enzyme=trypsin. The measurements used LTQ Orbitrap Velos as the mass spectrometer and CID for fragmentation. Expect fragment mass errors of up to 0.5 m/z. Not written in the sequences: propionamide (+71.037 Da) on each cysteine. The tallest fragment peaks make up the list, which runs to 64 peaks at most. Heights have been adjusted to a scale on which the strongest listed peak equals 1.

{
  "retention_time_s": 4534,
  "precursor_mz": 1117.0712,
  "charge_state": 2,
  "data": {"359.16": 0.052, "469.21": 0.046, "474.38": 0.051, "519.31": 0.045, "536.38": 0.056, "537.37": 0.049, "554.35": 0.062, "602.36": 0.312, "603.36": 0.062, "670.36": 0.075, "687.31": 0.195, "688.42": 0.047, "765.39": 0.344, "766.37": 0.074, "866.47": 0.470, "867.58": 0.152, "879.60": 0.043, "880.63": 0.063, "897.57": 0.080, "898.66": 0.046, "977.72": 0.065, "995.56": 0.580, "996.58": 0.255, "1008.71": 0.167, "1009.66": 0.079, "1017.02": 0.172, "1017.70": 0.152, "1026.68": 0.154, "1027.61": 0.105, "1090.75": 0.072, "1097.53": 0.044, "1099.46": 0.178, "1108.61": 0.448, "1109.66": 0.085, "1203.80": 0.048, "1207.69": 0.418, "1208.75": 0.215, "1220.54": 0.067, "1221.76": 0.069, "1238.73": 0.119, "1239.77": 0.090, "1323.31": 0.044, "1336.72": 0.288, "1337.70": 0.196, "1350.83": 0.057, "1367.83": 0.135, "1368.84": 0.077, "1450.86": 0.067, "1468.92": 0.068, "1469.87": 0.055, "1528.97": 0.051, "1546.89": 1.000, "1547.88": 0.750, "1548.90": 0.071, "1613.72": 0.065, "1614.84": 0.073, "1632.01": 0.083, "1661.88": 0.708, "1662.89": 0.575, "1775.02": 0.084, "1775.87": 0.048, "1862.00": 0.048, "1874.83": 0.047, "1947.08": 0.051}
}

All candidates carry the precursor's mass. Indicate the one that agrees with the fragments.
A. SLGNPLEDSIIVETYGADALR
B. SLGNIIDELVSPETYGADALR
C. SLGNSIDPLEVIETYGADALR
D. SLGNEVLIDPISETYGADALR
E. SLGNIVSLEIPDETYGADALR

C, that is, SLGNSIDPLEVIETYGADALR.

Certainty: 0.99
Ions assigned: 359.16 = y3, 474.38 = y4, 554.35 = b6-H2O, 602.36 = y6, 603.36 = y6 M+1, 670.36 = b7-NH3, 687.31 = b7, 688.42 = b7 M+1, 765.39 = y7, 866.47 = y8, 867.58 = y8 M+1, 880.63 = b9-NH3, 897.57 = b9, 898.66 = b9 M+1, 995.56 = y9, 996.58 = y9 M+1, 1017.02 = y19^2, 1026.68 = b10, 1027.61 = b10 M+1, 1097.53 = a11, 1108.61 = y10, 1109.66 = y10 M+1, 1207.69 = y11, 1208.75 = y11 M+1, 1221.76 = b12-NH3, 1238.73 = b12, 1239.77 = b12 M+1, 1336.72 = y12, 1337.70 = y12 M+1, 1350.83 = b13-NH3, 1367.83 = b13, 1368.84 = b13 M+1, 1450.86 = b14-H2O, 1468.92 = b14, 1469.87 = b14 M+1, 1528.97 = y14-H2O, 1546.89 = y14, 1547.88 = y14 M+1, 1613.72 = b15-H2O, 1614.84 = b15-NH3, 1632.01 = b15, 1661.88 = y15, 1662.89 = y15 M+1, 1775.02 = y16, 1775.87 = y16 M+1, 1862.00 = y17, 1874.83 = b18